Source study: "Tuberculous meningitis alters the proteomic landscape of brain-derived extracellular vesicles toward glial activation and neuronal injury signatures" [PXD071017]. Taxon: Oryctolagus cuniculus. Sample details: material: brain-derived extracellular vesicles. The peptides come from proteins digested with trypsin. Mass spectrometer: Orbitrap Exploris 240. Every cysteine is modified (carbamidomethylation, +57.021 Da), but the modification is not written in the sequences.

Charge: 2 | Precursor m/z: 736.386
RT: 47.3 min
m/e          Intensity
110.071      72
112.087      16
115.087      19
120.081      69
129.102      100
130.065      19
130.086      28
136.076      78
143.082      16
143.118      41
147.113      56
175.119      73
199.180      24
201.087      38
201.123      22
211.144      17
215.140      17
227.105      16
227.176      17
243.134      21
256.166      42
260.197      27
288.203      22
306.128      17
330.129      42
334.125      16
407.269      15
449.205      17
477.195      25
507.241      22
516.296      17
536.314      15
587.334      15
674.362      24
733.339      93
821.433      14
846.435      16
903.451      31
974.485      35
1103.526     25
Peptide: AALLEAGLPESTGDK (very strong, 99%)
Molecular formula: C63H106N16O24 | Intensity explained: 37% | Cleavages seen: 9 of 14 | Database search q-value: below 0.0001 | From protein: (E3-independent) E2 ubiquitin-conjugating enzyme (UBE2O, G1U3G0) | Residues whose order the peaks leave open: P9-E10, S11-D14
Peaks accounted for:
| m/z | ion |
|---|---|
| 129.102 | y_1-H2O |
| 733.339 | y_7 |
| 147.113 | y_1 |
| 256.166 | b_3 |
| 974.485 | y_10 |
| 903.451 | y_9 |
| 130.086 | y_1-NH3 |
| 1103.526 | y_11 |
| 507.241 | y_5 |
| 115.087 | a_2 |
| 143.082 | b_2 |
| 846.435 | y_8 |